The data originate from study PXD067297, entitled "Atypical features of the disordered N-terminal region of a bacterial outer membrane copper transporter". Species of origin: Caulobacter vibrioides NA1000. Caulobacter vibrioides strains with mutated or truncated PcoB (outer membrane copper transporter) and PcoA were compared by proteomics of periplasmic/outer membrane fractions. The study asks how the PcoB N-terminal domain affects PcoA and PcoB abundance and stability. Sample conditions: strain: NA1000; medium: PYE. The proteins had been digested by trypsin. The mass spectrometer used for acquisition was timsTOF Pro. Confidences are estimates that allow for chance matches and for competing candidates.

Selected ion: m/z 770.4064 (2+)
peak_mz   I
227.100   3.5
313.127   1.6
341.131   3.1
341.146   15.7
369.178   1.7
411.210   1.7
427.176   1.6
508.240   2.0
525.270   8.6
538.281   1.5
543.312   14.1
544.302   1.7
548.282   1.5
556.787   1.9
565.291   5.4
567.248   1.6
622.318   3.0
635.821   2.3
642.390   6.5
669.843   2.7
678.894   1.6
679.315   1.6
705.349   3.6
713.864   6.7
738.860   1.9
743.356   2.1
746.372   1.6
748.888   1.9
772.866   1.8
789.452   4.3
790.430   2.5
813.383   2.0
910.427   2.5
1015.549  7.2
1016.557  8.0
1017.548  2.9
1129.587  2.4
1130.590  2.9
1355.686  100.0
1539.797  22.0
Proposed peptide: LAPENPEFVPAVEK
ID confidence: near certain
Other candidates: none
Mods: none
Theoretical neutral mass: 1538.7981 Da
Source protein: TldD/PmbA family protein (CCNA_02915, A0A0H3CB00)
Protein positions: 91-104
Stretches of unproven order: P3-E4, P10-K14
Fragment annotation:
| m/z | ion |
|---|---|
| 341.146 | internal PEN |
| 508.240 | b5-NH3+ |
| 525.270 | b5+ |
| 543.312 | y5+ |
| 556.787 | y10-NH3++ |
| 565.291 | y10++ |
| 622.318 | b6+ |
| 642.390 | y6+ |
| 669.843 | y12-NH3++ |
| 705.349 | y13-NH3++ |
| 713.864 | y13++ |
| 789.452 | y7+ |
| 1015.549 | y9+ |
| 1016.557 | y9+ 13C |
| 1129.587 | y10+ |
| 1130.590 | y10+ 13C |
| 1355.686 | y12+ |
| 1539.797 | p+ |